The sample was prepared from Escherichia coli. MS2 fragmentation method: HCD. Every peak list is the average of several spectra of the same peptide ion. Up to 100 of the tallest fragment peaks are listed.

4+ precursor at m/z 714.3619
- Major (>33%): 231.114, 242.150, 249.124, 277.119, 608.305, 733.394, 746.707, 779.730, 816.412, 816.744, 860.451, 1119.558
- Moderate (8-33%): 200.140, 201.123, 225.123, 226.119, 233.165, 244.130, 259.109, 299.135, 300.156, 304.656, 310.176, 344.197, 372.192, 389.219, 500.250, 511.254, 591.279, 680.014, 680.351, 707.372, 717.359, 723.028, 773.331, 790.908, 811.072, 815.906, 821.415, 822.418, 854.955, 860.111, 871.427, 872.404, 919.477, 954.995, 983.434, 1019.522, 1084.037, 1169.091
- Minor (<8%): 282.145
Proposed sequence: EFIQVAEEAEKDFRDLLNVPSNYK, 0.99
PTMs: none
Monoisotopic mass: 2853.4185 Da
Organism: Escherichia coli
Assigned peaks: y5 = 608.305 | a2 = 249.124 | y12^2 = 733.394 | y19^3 = 746.707 | int. IQ = 242.150 | y20^3 = 779.730 | y19^2 = 1119.558 | b2 = 277.119 | y22^3 M+1 = 860.451 | y17^2 = 1019.522 | y16^2 = 954.995 | b3-H2O = 372.192 | int. KD = 244.130 | y18^2 = 1084.037 | y21^3 = 822.418 | y17^3 M+1 = 680.351 | y20^2 = 1169.091 | y14^2 = 854.955 | y15^2 = 919.477 | b2-H2O = 259.109 | y7 = 821.415 | b4-H2O = 500.250 | y18^3 = 723.028 | y2 = 310.176 | y13^2 = 790.908 | y6 = 707.372 | y17^3 = 680.014 | y5-NH3 = 591.279 | y22^3 = 860.111 | int. FIQ = 389.219 | int. PSN = 299.135 | int. VAE = 300.156 | y4 = 511.254 | b21^3 = 811.072 | y5^2 = 304.656 | int. VAE-H2O = 282.145